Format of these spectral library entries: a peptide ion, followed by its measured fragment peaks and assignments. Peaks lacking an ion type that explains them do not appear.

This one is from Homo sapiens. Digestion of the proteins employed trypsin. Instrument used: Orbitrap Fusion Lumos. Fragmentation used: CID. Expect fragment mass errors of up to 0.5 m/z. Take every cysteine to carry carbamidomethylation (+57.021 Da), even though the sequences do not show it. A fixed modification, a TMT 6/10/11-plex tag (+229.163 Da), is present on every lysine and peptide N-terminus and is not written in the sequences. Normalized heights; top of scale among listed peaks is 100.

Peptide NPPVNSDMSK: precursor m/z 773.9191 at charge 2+
316.26	6	a1+
344.19	34	b1+
376.27	4	y1+
441.31	4	b2+
463.36	6	y2+
553.82	4	y8++
594.39	32	y3+
602.35	100	y9++
609.32	2	a4+
637.41	6	b4+
692.39	2	y4-NH3+
709.36	4	y4+
751.46	6	b5+
752.62	3	b5+ isotope
765.23	26	parent-H2O++
796.54	7	y5+
910.43	12	y6+
936.54	3	b7-NH3+
953.52	26	b7+
1009.55	4	y7+
1084.48	2	b8+
1106.57	10	y8+
1171.58	4	b9+
1203.68	87	y9+
Match confidence: 99%

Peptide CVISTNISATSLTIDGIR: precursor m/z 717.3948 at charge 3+
345.22	24	y3+
460.28	39	y4+
489.38	23	b2+
558.48	13	y11-H2O++
573.34	48	y5+
579.42	65	b9-H2O++
588.44	10	b9++
602.36	19	b3+
630.01	20	b10-H2O++
638.98	46	b10++
673.46	71	b11-H2O++
674.38	87	y6+
675.38	16	y6+ isotope
689.43	20	b4+
730.02	42	b12-H2O++
738.99	8	b12++
769.37	7	y7-H2O+
780.52	26	b13-H2O++
787.46	38	y7+
788.55	10	y7+ isotope
789.61	83	b13++
837.13	100	b14-H2O++
846.10	8	b14++
856.46	8	y8-H2O+
874.50	32	y8+
875.49	9	y8+ isotope
894.52	7	b15-H2O++
904.40	33	b6+
905.41	7	b6+ isotope
923.19	19	b16-H2O++
932.12	21	b16++
957.50	7	y9-H2O+
975.51	29	y9+
976.47	8	y9+ isotope
979.64	6	b17-H2O++
988.66	63	b17++
1017.52	23	b7+
1018.52	8	b7+ isotope
1028.50	8	y10-H2O+
1046.56	11	y10+
1104.58	7	b8+
1133.57	21	y11+
1175.55	7	b9+
Match confidence: 99%

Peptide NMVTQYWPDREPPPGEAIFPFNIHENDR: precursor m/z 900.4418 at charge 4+
404.15	3	y3+
533.24	5	y4+
571.46	32	y9++
574.34	3	b3+
644.99	26	y10++ or y17-H2O+++
670.32	18	y5+
671.41	5	y5+ isotope
783.37	5	y6+
803.39	8	b5+
804.38	3	b5+ isotope
825.69	37	b11++
874.16	15	b12++
966.55	13	b6+
967.53	8	b6+ isotope
975.52	12	y17++
1023.18	10	b24+++
1044.39	6	y8+
1064.22	26	b16++
1099.78	100	b17++
1141.55	69	y9+
1142.51	54	y9+ isotope
1152.60	6	b7+
1153.59	3	b7+ isotope
1156.36	69	b18++
1224.31	5	y21++
1229.54	20	b19++
1288.59	20	y10+
1289.59	10	y10+ isotope
Match confidence: 99%